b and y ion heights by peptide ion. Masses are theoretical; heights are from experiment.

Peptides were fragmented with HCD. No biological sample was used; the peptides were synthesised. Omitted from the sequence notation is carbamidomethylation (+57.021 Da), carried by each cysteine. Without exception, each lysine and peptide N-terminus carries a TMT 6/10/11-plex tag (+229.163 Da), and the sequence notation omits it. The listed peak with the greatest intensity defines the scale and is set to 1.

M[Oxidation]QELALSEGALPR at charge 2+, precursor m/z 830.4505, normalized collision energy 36
<175.119, 0.21> y1
<272.172, 0.55> y2
<377.206, 0.19> b1
<385.256, 0.12> y3
<456.293, 0.07> y4
<505.264, 0.05> b2
<513.314, 1.00> y5
<634.307, 0.14> b3
<642.357, 0.15> y6
<729.389, 0.33> y7
<747.391, 0.13> b4
<818.428, 0.24> b5
<842.473, 0.35> y8
<913.510, 0.57> y9
<931.512, 0.16> b6
<1018.544, 0.03> b7
<1026.594, 0.58> y10
<1147.587, 0.04> b8
<1155.637, 0.36> y11
<1204.608, 0.06> b9
<1275.645, 0.11> b10
<1283.695, 0.57> y12
<1388.729, 0.05> b11
<1485.782, 0.03> b12

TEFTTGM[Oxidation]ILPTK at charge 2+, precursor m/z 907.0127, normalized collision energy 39
<331.218, 0.16> b1
<376.276, 0.34> y1
<460.260, 0.37> b2
<477.323, 0.06> y2
<574.376, 1.00> y3
<607.329, 0.20> b3
<687.460, 0.22> y4
<708.377, 0.14> b4
<800.544, 0.05> y5
<809.424, 0.08> b5
<866.446, 0.16> b6
<1013.481, 0.07> b7
<1126.565, 0.03> b8
<1239.649, 0.02> b9

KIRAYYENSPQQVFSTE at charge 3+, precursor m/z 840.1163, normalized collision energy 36
<148.060, 0.26> y1
<249.108, 0.42> y2
<336.140, 0.07> y3
<428.810, 0.02> b3++
<464.329, 0.01> b4++
<483.209, 0.03> y4
<545.860, 0.02> b5++
<587.428, 0.03> b1
<627.392, 0.06> b6++
<691.913, 0.22> b7++
<748.935, 0.47> b8++
<792.451, 1.00> b9++
<840.977, 0.07> b10++
<905.007, 0.74> b11++
<969.036, 0.75> b12++
<1018.570, 0.17> b13++
<1092.104, 0.04> b14++
<1382.820, 0.01> b7

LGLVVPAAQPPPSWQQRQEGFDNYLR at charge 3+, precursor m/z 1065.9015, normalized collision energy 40
<175.119, 0.29> y1
<288.203, 0.03> y2
<343.254, 0.20> b1
<400.276, 0.39> b2
<451.266, 0.04> y3
<513.360, 0.80> b3
<565.309, 0.58> y4
<612.428, 1.00> b4
<680.336, 0.03> y5
<711.497, 0.65> b5
<808.549, 0.02> b6
<879.586, 0.10> b7
<884.426, 0.15> y7
<913.932, 0.02> y14++
<950.624, 0.10> b8
<962.458, 0.03> y15++
<1010.985, 0.08> y16++
<1013.469, 0.05> y8
<1059.511, 0.28> y17++
<1078.682, 0.08> b9
<1123.541, 0.04> y18++
<1141.527, 0.05> y9
<1159.059, 0.02> y19++
<1194.578, 0.03> y20++
<1243.104, 0.29> y21++
<1292.638, 0.08> y22++
<1342.172, 0.05> y23++
<1427.225, 0.02> y25++
<1511.293, 0.02> b25++

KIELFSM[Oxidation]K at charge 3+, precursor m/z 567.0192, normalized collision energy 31
<294.218, 0.05> b1++
<305.675, 0.01> y3++
<350.760, 0.06> b2++
<376.276, 0.05> y1
<415.281, 0.31> b3++
<471.823, 0.23> b4++
<523.311, 0.02> y2
<545.357, 1.00> b5++
<587.428, 0.01> b1
<588.873, 0.08> b6++
<610.343, 0.10> y3
<662.391, 0.02> b7++
<757.412, 0.06> y4
<829.555, 0.02> b3
<870.496, 0.04> y5
<942.639, 0.02> b4
<999.538, 0.01> y6
<1089.707, 0.01> b5
<1112.622, 0.01> y7

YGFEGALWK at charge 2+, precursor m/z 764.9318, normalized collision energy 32
<376.276, 1.00> y1
<393.234, 0.69> b1
<450.255, 0.37> b2
<562.355, 0.94> y2
<597.323, 0.37> b3
<675.439, 0.45> y3
<726.366, 0.72> b4
<746.476, 0.15> y4
<783.387, 0.27> b5
<803.498, 0.78> y5
<854.425, 0.73> b6
<932.540, 0.35> y6
<967.509, 0.80> b7
<1079.609, 0.17> y7
<1136.630, 0.68> y8
<1153.588, 0.32> b8